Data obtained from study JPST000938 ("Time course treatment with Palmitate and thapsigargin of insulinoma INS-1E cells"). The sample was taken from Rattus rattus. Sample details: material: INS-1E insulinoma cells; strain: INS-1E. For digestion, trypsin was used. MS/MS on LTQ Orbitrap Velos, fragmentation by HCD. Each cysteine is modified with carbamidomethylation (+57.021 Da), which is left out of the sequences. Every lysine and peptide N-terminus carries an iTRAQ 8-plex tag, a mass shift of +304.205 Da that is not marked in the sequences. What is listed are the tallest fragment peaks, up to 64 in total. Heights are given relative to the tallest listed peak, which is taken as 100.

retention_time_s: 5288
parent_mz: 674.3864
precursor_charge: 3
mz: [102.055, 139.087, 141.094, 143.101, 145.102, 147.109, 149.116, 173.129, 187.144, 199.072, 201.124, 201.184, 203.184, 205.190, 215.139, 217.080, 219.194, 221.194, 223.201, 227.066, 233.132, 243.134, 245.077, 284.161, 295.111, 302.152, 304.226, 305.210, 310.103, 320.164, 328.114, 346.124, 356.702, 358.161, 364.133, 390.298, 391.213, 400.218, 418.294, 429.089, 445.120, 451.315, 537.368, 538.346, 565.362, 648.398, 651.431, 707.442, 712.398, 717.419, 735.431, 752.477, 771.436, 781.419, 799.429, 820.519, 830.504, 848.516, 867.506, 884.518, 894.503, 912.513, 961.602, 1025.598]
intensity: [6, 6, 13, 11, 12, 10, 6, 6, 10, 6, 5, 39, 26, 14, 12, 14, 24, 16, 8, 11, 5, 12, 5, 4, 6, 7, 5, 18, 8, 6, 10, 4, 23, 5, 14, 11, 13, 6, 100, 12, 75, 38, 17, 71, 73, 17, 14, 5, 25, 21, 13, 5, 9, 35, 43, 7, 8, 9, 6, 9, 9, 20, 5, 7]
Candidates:
#1 LFM(ox)SLLEDTLSK (99%)
Mods: oxidation on M3
Theoretical neutral mass: 2020.1376 Da
Error: -0.1 ppm
Matched intensity: 62%
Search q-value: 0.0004
Protein: Ubiquitin carboxyl-terminal hydrolase 48 (Usp48, Q76LT8)
Position in protein: 188-199
Precursor neutral mass: 2020.137 Da
Residues whose order the peaks leave open: none
Explained peaks:
451.315,y1
538.346,y2
651.431,y3
752.477,y4
867.506,y5
418.294,b1
565.362,b2
712.398,b3
799.429,b4
912.513,b5
1025.598,b6
648.398,b3-CH4SO
735.431,b4-CH4SO
781.419,b4-H2O
848.516,b5-CH4SO
894.503,b5-H2O
961.602,b6-CH4SO
390.298,a1
537.368,a2
771.436,a4
884.518,a5
173.129,int(SL-CO)
187.144,int(TL-CO)
199.072,int(DT-H2O)
201.124,int(SL)
215.139,int(TL)
217.080,int(DT)
227.066,int(ED-H2O)
243.134,int(LE)
245.077,int(ED)
295.111,int(FM(ox))
328.114,int(EDT-H2O)
346.124,int(EDT)
358.161,int(LED)
102.055,imm(E)
305.210,cleaved tag